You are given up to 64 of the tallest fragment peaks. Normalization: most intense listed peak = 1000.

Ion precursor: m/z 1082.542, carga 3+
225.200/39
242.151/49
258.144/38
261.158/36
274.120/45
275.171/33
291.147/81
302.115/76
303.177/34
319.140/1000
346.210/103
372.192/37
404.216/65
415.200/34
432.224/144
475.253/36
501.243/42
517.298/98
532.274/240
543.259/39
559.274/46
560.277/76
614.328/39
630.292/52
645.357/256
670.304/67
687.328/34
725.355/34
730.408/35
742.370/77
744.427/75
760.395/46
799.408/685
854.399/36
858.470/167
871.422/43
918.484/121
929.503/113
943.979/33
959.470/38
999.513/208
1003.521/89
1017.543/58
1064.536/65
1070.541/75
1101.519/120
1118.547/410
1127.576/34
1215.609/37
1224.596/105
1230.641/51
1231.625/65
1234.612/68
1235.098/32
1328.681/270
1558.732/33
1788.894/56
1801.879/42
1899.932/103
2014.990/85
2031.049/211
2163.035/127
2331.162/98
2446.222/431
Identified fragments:
2031.049 y20
871.422 y8
854.399 y8-NH3
943.979 y18^2
Interpretation: RNLAAMSGPDSLGSSKNQSSASLLSQTSHPSK as its M+2 isotope, 55%

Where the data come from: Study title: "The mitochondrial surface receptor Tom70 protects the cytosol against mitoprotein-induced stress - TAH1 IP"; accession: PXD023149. The sample was sourced from Saccharomyces cerevisiae. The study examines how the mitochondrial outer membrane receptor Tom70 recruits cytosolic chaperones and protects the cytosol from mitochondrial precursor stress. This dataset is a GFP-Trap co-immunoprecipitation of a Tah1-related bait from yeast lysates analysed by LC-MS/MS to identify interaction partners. The sample: material: cell lysate; extract: GFP-Trap immunoprecipitate. Peptides were produced with trypsin as the protease. The instrument was Q Exactive HF. Note that fragments of known charge are reported as if singly charged.